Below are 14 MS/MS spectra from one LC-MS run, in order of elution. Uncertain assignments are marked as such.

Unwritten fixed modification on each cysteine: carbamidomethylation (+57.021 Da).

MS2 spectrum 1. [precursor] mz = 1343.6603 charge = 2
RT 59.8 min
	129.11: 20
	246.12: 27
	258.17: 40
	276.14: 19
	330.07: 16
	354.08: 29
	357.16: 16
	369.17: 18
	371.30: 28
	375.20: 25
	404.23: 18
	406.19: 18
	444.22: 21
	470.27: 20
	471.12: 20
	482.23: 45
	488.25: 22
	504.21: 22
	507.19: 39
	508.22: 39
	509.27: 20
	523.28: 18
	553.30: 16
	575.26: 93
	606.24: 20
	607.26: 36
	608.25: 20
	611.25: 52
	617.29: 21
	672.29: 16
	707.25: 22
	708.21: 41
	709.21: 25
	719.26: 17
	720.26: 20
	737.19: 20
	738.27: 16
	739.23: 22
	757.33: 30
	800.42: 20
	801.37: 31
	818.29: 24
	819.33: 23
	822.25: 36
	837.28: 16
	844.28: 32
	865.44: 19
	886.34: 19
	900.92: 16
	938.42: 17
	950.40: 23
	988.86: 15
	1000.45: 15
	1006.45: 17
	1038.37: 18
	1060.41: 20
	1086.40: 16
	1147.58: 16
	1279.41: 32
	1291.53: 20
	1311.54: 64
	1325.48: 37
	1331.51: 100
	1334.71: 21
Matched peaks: 129.11 (y1-H2O), 246.12 (y2), 354.08 (b3), 357.16 (y3-H2O), 375.20 (y3), 482.23 (b4), 575.26 (y5), 611.25 (b5), 672.29 (y6-H2O), 739.23 (b6), 844.28 (y8), 886.34 (b7), 900.92 (y16++), 1000.45 (y9), 1038.37 (y18++), 1147.58 (y10), 1331.51 (y12), 1334.71 (precursor-H2O++)
Candidate: (pyro)-QLEQEQM(ox)KQNVPSFRPGDTVEVK (99%)
Modified residues: cyclisation to pyroglutamate on the N-terminus and oxidation on M7; Chemical formula: C115H184N32O40S; Calculated monoisotopic mass: 2685.3068 Da; Residues whose order the peaks leave open: Q1-E3, K8-V11, P12-S13, P16-D18, T19-V20, V22-K23

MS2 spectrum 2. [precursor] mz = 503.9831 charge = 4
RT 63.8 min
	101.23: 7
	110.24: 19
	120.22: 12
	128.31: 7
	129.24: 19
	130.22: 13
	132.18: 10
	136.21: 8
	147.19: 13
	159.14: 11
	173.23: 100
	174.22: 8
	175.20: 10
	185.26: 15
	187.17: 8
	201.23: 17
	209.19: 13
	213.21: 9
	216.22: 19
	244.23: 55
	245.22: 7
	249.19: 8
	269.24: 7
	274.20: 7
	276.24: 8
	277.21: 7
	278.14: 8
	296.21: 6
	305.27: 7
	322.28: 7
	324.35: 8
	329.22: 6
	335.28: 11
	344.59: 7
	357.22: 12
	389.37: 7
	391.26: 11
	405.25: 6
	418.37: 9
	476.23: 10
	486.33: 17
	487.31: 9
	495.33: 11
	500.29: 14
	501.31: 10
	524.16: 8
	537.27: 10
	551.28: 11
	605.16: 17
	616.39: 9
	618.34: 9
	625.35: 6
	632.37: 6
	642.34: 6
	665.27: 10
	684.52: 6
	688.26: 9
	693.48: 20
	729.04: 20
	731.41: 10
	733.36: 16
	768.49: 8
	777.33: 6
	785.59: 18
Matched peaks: 110.24 (imm. H), 129.24 (y1-H2O), 147.19 (y1), 159.14 (imm. W), 173.23 (a2), 201.23 (b2), 276.24 (y5++), 278.14 (y2), 335.28 (y3), 476.23 (b8++), 551.28 (y5), 605.16 (y15+++), 688.26 (y6), 693.48 (y11++), 729.04 (y12++), 785.59 (y13++)
Candidate: TVGWIAHWNEMHSEGMK (50%) or TVGWIAHWNEMHTDGMK (40%)

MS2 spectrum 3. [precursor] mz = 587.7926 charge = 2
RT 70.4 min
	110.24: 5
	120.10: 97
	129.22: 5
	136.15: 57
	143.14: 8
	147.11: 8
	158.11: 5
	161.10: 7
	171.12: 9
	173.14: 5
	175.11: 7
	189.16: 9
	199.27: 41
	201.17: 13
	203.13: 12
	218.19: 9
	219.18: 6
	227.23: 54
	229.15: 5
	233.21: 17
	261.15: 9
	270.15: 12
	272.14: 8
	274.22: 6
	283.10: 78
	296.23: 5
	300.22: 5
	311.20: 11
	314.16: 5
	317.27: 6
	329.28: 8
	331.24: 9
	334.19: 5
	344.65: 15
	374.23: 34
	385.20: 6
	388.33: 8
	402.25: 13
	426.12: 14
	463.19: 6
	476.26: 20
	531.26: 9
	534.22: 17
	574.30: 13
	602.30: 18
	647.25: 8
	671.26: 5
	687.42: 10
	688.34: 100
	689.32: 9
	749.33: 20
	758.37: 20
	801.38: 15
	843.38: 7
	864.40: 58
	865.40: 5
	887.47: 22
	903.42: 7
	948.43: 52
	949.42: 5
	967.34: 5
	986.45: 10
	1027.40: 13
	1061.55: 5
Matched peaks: 136.15 (imm. Y), 147.11 (y1), 201.17 (y2-NH3), 218.19 (y2), 283.10 (a2), 311.20 (b2), 314.16 (y3-NH3), 331.24 (y3), 385.20 (y4-NH3), 402.25 (y4), 426.12 (b3), 531.26 (y5), 602.30 (y6), 749.33 (y7), 864.40 (y8), 865.40 (y8 M+1), 1027.40 (y9)
Candidate: FYDFAEALAK (99%)
Modified residues: none; Chemical formula: C57H79N11O16; Calculated monoisotopic mass: 1173.5706 Da; Residues whose order the peaks leave open: none

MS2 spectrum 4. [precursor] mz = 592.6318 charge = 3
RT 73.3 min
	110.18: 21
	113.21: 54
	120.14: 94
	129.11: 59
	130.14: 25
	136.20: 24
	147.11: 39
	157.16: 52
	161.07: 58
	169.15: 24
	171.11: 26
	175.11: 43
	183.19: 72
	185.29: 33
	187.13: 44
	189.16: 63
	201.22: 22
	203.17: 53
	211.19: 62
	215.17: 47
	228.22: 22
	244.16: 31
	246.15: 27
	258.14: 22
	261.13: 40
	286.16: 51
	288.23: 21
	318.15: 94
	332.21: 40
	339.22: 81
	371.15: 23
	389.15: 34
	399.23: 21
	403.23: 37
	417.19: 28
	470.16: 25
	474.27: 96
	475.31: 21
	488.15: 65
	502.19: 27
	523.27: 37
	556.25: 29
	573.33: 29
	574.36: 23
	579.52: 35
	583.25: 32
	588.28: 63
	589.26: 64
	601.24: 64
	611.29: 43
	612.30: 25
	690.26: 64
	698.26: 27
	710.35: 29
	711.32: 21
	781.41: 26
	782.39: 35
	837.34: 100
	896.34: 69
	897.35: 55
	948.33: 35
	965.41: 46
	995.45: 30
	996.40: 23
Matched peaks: 120.14 (imm. F), 147.11 (y1), 175.11 (a2), 203.17 (b2), 261.13 (y2), 318.15 (b3), 332.21 (y3), 403.23 (y4), 417.19 (b4), 470.16 (b5-H2O or b9++), 474.27 (y5), 475.31 (y5 M+1), 488.15 (b5), 583.25 (b6-H2O), 588.28 (y11++), 589.26 (y6), 601.24 (b6), 690.26 (y7), 698.26 (b7), 837.34 (y8), 965.41 (y9)
Candidate: SDDVALPLQFTDAAANK (99%)
Modified residues: none; Chemical formula: C77H122N20O28; Calculated monoisotopic mass: 1774.8737 Da; Residues whose order the peaks leave open: S1-D2

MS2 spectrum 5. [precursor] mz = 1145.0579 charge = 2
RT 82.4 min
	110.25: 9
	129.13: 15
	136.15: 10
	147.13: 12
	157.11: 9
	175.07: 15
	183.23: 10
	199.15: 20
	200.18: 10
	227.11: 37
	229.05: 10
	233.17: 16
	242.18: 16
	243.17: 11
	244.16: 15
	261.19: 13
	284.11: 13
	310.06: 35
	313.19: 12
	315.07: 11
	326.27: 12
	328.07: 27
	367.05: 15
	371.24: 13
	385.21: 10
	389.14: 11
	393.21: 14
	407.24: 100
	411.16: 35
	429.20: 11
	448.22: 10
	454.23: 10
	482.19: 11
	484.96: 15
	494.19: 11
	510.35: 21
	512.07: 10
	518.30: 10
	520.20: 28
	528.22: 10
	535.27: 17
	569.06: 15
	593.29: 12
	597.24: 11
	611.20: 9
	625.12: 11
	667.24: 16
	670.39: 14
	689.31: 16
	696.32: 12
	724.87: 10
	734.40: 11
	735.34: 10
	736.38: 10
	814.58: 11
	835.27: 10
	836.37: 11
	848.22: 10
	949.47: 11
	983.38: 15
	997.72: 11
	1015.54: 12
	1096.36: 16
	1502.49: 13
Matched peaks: 129.13 (y1-H2O), 136.15 (imm. Y), 147.13 (y1), 242.18 (b3-H2O), 310.06 (y2), 389.14 (y3-H2O), 407.24 (y3), 520.20 (y4), 569.06 (b6-H2O), 667.24 (y5), 814.58 (y6), 1015.54 (y17++), 1502.49 (y12)
Candidate: GTTPETTVFTSSEHFFLPYK (90%)
Modified residues: none; Chemical formula: C107H153N23O33; Calculated monoisotopic mass: 2288.1001 Da; Residues whose order the peaks leave open: G1-T3, P4-V8, F9-H14

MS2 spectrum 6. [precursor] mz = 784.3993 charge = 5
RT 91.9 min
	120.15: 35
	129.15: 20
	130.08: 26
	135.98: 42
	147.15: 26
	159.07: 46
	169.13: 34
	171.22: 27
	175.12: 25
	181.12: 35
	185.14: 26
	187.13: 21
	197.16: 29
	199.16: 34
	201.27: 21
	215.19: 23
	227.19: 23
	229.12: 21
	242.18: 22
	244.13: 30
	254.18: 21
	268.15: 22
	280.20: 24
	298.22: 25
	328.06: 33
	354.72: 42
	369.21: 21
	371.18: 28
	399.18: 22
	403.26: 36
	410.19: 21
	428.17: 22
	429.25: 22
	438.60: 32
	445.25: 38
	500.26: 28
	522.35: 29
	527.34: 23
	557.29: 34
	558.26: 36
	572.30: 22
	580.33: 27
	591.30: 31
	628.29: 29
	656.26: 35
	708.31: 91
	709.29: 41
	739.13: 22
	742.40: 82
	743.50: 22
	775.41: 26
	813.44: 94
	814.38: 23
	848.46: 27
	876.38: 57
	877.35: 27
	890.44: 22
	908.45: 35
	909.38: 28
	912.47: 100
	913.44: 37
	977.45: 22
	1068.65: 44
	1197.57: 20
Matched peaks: 129.15 (a1 or y1-H2O), 130.08 (y1-NH3), 147.15 (y1), 242.18 (y2-H2O), 254.18 (b2), 354.72 (b6++), 403.26 (b7++), 438.60 (b8++), 572.30 (b11++), 580.33 (b5), 591.30 (y5), 708.31 (b6), 709.29 (b6 M+1), 739.13 (y14++), 775.41 (y7), 848.46 (a8), 876.38 (b8), 877.35 (b8 M+1), 890.44 (y8), 977.45 (y9), 1197.57 (b12-NH3)
Candidate: RPNPDQPAPVAAATQQEM(ox)ILPTVPDDATSDAIIM(ox)AIK (90%)
Modified residues: oxidation on M18 and oxidation on M34; Chemical formula: C168H277N45O58S2; Calculated monoisotopic mass: 3916.9551 Da; Residues whose order the peaks leave open: R1-P2, N3-D5, P9-A11, A12-V23, P24-T28, A31-I32, I33-I36

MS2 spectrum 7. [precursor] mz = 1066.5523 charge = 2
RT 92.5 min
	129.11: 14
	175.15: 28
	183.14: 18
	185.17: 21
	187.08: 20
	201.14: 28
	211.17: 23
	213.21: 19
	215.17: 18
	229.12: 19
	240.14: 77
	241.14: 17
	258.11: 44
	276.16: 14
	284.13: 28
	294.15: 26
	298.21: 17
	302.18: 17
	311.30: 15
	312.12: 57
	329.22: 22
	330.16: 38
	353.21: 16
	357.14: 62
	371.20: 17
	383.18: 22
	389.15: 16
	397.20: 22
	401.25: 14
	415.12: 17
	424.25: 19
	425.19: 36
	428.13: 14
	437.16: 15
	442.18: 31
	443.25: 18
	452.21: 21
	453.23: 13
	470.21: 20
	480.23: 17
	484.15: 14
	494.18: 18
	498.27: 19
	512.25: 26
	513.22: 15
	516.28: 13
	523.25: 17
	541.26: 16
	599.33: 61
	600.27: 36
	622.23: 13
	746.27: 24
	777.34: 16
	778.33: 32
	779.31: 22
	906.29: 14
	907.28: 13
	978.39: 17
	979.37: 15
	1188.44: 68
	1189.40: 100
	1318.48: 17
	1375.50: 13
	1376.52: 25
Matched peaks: 175.15 (y1), 201.14 (a2), 211.17 (b2-H2O), 229.12 (b2), 302.18 (a3), 312.12 (b3-H2O), 330.16 (b3), 415.12 (a4), 425.19 (b4-H2O), 437.16 (y3), 512.25 (b5-H2O), 622.23 (y5), 778.33 (y7), 978.39 (y9), 1188.44 (y11)
Candidate: EVTLSVDAEPITVGVANFDR (90%)
Modified residues: none; Chemical formula: C93H150N24O33; Calculated monoisotopic mass: 2131.0797 Da; Residues whose order the peaks leave open: E1-V2, L4-E9, P10-I11, T12-V13, G14-V15, A16-N17, F18-D19

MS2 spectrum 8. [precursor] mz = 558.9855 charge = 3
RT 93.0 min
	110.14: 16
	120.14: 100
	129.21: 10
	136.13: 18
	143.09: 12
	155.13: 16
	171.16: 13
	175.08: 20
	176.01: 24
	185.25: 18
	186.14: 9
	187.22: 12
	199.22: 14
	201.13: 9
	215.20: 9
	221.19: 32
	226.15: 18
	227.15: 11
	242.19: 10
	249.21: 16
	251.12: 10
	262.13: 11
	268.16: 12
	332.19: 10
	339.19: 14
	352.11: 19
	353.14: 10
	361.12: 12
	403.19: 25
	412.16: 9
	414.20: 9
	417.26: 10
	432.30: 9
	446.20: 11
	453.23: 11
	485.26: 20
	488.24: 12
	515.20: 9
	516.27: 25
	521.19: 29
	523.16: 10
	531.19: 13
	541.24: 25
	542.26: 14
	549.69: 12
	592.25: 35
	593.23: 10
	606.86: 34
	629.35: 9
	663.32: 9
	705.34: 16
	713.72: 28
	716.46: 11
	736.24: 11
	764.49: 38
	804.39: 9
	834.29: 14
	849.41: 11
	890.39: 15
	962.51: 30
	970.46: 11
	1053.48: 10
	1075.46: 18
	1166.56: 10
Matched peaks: 136.13 (imm. Y), 143.09 (a2), 171.16 (b2), 175.08 (y1), 403.19 (y3), 446.20 (y8++), 516.27 (y4), 629.35 (y5), 716.46 (y6), 890.39 (y8), 1053.48 (y9), 1166.56 (y10)
Candidate: GLIPQLYSSSLILDR (90%)
Modified residues: none; Chemical formula: C76H127N19O23; Calculated monoisotopic mass: 1673.9352 Da; Residues whose order the peaks leave open: G1-L2, I3-Q5, L13-D14

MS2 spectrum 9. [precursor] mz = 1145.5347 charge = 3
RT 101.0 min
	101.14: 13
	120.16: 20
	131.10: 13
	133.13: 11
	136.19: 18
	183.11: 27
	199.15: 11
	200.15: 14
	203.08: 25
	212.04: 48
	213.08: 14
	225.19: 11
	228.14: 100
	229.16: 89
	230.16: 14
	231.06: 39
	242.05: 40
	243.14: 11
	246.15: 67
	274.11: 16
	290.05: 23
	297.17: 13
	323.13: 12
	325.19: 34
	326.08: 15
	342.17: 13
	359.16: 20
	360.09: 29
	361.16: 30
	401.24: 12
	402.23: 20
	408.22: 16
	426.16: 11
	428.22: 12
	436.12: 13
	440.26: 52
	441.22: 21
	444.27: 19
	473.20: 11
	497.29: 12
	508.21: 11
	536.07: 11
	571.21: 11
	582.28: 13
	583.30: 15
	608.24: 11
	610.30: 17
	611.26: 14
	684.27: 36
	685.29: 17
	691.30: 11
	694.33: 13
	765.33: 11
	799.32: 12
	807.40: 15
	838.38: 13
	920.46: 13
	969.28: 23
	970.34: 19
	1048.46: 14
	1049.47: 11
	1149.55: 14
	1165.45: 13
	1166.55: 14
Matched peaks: 120.16 (imm. F), 203.08 (a2), 228.14 (y2-H2O), 231.06 (b2), 246.15 (y2), 342.17 (y3-NH3 or b3-H2O), 359.16 (y3), 360.09 (b3), 571.21 (b5), 583.30 (y11++), 684.27 (b6), 685.29 (b6 M+1), 799.32 (b7), 838.38 (b8-H2O)
Candidate: TEEPNIDGICLQCEAFYNDPITHSGTLLQV (90%)
Modified residues: only the fixed ones; Chemical formula: C148H228N38O52S2; Calculated monoisotopic mass: 3433.5806 Da; Residues whose order the peaks leave open: T1-E2, P4-N5, G8-D19, P20-L27, Q29-V30

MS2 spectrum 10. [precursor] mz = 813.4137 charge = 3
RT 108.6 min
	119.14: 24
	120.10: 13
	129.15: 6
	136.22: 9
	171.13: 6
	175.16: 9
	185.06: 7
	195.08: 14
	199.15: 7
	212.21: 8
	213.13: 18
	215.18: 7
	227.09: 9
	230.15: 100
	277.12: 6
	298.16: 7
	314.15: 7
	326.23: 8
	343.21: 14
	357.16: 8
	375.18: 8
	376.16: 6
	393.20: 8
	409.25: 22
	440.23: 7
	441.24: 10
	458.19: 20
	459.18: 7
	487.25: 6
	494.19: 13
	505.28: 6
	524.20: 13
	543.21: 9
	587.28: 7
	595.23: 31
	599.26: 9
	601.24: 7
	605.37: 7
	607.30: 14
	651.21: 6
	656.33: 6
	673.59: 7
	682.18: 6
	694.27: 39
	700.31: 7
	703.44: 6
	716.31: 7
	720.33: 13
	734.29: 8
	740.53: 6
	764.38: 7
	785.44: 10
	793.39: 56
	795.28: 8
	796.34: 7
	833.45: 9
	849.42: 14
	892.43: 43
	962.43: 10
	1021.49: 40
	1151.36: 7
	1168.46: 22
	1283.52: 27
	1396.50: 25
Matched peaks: 175.16 (y1), 326.23 (b5++), 357.16 (b3-H2O), 375.18 (b3 or y3-H2O), 393.20 (y3), 494.19 (y4), 607.30 (y5), 651.21 (b5), 682.18 (b12++), 720.33 (y6), 764.38 (b6), 793.39 (a7), 795.28 (b14++), 849.42 (y7), 962.43 (y8), 1151.36 (b10)
Candidate: YPNYILGDTNPDLIELLTM(ox)AR (90%)
Modified residues: oxidation on M19; Chemical formula: C109H172N26O35S; Calculated monoisotopic mass: 2437.2199 Da; Residues whose order the peaks leave open: Y1-I5, G7-N10, P11-D12, M19-A20

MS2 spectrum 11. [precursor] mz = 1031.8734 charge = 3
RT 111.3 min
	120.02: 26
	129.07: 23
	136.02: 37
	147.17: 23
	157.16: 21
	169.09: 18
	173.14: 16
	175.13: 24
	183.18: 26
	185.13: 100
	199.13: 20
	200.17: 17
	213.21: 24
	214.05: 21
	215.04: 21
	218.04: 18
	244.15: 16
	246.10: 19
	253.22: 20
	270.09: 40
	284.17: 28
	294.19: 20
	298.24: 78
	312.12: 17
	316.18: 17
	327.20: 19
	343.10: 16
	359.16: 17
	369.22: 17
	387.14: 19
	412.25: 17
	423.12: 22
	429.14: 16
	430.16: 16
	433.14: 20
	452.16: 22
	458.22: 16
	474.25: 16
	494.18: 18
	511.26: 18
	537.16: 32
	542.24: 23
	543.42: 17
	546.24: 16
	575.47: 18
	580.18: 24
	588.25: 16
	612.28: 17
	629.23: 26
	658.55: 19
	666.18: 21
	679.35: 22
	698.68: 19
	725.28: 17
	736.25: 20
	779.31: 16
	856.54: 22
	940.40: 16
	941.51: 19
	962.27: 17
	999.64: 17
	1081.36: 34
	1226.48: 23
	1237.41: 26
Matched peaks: 120.02 (imm. F), 129.07 (y1-H2O), 147.17 (y1), 185.13 (b2), 270.09 (a3), 294.19 (y2), 298.24 (b3), 369.22 (a4), 423.12 (y3), 494.18 (b5-NH3), 511.26 (b5), 537.16 (y4), 666.18 (y5), 779.31 (y6), 1081.36 (y9), 1226.48 (y22++), 1237.41 (y11)
Candidate: IAIVNMGNLFQQVAQKTGVSNTLENEFK (90%)
Modified residues: none; Chemical formula: C136H221N37O43S; Calculated monoisotopic mass: 3092.5965 Da; Residues whose order the peaks leave open: I1-A2, V4-N5, G7-T17, G18-V19, S20-T22

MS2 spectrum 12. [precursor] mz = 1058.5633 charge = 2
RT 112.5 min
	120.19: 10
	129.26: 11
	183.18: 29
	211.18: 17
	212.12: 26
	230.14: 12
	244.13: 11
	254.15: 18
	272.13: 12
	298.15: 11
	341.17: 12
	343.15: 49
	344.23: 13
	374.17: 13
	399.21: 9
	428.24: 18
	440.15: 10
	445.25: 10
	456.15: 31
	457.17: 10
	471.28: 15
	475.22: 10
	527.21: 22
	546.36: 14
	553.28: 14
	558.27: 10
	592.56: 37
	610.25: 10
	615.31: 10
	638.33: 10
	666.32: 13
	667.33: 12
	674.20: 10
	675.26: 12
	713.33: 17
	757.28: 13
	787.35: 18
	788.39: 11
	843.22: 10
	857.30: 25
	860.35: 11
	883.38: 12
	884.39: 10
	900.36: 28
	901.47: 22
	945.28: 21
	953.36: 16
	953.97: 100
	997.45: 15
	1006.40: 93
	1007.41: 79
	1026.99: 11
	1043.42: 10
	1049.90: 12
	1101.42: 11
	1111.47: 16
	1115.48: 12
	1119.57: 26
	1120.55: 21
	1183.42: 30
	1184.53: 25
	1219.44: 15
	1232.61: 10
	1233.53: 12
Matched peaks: 120.19 (imm. F), 183.18 (a2), 211.18 (b2), 374.17 (y3), 475.22 (y4), 546.36 (y5), 553.28 (b5), 638.33 (a6), 666.32 (b6), 675.26 (y6), 953.97 (y17++), 997.45 (b9), 1006.40 (y9), 1119.57 (y10), 1120.55 (y10 M+1), 1232.61 (y11)
Candidate: PIPNMLAM(ox)LLPSFEATNLK (99%)
Modified residues: oxidation on M8; Chemical formula: C96H158N22O27S2; Calculated monoisotopic mass: 2115.1108 Da; Residues whose order the peaks leave open: P1-I2, P3-M5, A7-M8, P11-F13, N17-K19

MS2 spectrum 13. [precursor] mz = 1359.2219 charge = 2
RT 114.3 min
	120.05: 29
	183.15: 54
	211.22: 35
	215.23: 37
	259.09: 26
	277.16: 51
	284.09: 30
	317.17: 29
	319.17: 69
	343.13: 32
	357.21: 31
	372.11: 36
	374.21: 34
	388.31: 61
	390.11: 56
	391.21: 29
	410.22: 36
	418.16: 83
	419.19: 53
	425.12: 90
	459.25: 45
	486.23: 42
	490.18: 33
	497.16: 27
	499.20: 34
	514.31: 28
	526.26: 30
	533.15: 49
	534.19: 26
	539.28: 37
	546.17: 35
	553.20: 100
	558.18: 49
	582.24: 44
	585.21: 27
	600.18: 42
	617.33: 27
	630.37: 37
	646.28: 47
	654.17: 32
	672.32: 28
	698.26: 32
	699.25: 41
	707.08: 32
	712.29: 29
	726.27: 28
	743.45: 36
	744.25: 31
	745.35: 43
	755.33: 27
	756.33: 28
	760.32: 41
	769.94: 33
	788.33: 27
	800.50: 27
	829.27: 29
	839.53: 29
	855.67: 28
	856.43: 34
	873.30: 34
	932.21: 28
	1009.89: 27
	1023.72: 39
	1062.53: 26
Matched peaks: 259.09 (b2-H2O), 277.16 (b2), 317.17 (y3), 372.11 (b3-H2O), 388.31 (y4), 390.11 (b3), 459.25 (y5), 558.18 (y6), 582.24 (b5-H2O), 600.18 (b5), 699.25 (b6), 800.50 (y8), 1009.89 (y18++)
Candidate: EM(ox)LPIVDKPM(ox)IQYIVDEIVAAGIK (90%)
Modified residues: oxidation on M2 and oxidation on M10; Chemical formula: C123H205N27O37S2; Calculated monoisotopic mass: 2716.4431 Da; Residues whose order the peaks leave open: E1-M2, P4-I5, D7-D16, E17-I18, G22-K24

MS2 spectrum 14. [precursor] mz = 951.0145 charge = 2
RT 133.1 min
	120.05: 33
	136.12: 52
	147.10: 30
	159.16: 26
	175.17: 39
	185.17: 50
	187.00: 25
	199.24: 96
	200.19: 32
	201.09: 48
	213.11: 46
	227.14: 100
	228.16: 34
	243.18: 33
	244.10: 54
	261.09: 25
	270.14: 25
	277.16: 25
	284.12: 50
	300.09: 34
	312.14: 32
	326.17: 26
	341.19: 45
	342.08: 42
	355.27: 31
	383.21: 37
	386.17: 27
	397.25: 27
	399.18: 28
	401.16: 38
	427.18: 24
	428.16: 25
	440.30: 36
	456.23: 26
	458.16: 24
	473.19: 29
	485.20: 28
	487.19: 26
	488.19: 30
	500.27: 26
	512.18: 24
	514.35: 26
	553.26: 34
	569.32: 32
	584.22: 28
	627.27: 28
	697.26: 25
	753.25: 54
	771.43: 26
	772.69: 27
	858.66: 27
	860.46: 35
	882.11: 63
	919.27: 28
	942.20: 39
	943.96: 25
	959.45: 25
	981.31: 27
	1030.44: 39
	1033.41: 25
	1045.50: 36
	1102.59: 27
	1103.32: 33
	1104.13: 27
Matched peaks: 175.17 (y1), 199.24 (a2), 227.14 (b2), 399.18 (y3-H2O), 427.18 (a4), 512.18 (y4-H2O), 584.22 (y5-NH3), 860.46 (y8), 942.20 (precursor-H2O++), 959.45 (y9), 1030.44 (y10)
Candidate: LIDITTDVAVDSGALLER (90%)
Modified residues: none; Chemical formula: C82H141N21O30; Calculated monoisotopic mass: 1900.0153 Da; Residues whose order the peaks leave open: D3-V8, D11-E17

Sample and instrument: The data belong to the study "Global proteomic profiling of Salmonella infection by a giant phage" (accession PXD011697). The sample analysed here came from Salmonella phage SPN3US. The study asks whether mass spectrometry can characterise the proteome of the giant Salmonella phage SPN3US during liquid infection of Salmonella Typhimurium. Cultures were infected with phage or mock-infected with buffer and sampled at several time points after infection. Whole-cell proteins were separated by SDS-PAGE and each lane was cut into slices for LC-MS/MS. Sample details: material: cells; medium: M9CA medium with glucose. Protease for the digest: trypsin. What were the spectra measured on? Orbitrap Fusion Lumos. Low-resolution MS/MS; allow 0.5 m/z on fragment masses.